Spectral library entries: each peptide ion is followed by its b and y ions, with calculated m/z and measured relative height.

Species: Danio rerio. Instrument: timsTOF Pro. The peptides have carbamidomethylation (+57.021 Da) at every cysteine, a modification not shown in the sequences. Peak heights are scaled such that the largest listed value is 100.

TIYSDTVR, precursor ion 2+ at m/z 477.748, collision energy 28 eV
274.187 / 17 "y2", 375.235 / 25 "y3", 378.202 / 10 "b3", 490.262 / 28 "y4", 577.294 / 100 "y5", 740.357 / 97 "y6"
853.441 / 17 "y7"

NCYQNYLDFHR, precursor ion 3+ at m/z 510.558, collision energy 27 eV
312.178 / 8 "y2", 344.182 / 11 "y5++", 425.714 / 15 "y6++", 438.144 / 3 "b3", 459.246 / 62 "y3", 482.735 / 13 "y7++"
546.765 / 18 "y8++", 566.203 / 13 "b4", 574.273 / 100 "y4", 628.296 / 11 "y9++", 680.246 / 23 "b5", 687.357 / 40 "y5"
708.312 / 7 "y10++", 843.309 / 6 "b6", 850.421 / 21 "y6", 964.464 / 11 "y7"

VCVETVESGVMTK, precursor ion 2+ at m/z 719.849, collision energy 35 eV
248.160 / 40 "y2", 260.106 / 43 "b2", 359.175 / 83 "b3", 379.201 / 19 "y3", 478.269 / 41 "y4", 488.217 / 27 "b4"
535.291 / 46 "y5", 589.265 / 40 "b5", 622.323 / 14 "y6", 688.333 / 19 "b6", 751.365 / 100 "y7", 817.376 / 6 "b7"
850.434 / 42 "y8", 904.408 / 15 "b8", 951.482 / 97 "y9", 1060.498 / 11 "b10", 1080.524 / 47 "y10", 1179.593 / 44 "y11"

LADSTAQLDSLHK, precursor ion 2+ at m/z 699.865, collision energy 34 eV
284.172 / 63 "y2", 300.155 / 100 "b3", 387.187 / 45 "b4", 397.256 / 34 "y3", 484.288 / 58 "y4", 488.235 / 53 "b5"
559.272 / 45 "b6", 599.315 / 45 "y5", 687.331 / 41 "b7", 712.399 / 46 "y6", 800.415 / 58 "b8", 840.457 / 46 "y7"
911.495 / 80 "y8", 915.442 / 32 "b9", 1002.474 / 23 "b10", 1012.542 / 22 "y9", 1099.574 / 23 "y10", 1214.601 / 24 "y11"
1285.638 / 11 "y12"

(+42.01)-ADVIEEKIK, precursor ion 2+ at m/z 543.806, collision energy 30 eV
229.082 / 12 "b2", 260.197 / 14 "y2", 328.150 / 38 "b3", 388.292 / 22 "y3", 441.234 / 10 "b4", 517.334 / 56 "y4"
570.277 / 14 "b5", 646.377 / 61 "y5", 699.320 / 3 "b6", 759.461 / 100 "y6", 827.415 / 10 "b7", 858.529 / 14 "y7"
940.499 / 6 "b8", 973.556 / 2 "y8"

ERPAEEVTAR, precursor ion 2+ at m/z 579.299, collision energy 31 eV
246.156 / 38 "y2", 286.151 / 62 "b2", 347.204 / 79 "y3", 383.204 / 60 "b3", 446.272 / 98 "y4", 454.241 / 42 "b4"
575.315 / 66 "y5", 583.283 / 69 "b5", 704.357 / 42 "y6", 712.326 / 56 "b6", 775.394 / 75 "y7", 811.394 / 37 "b7"
872.447 / 100 "y8", 983.479 / 39 "b9"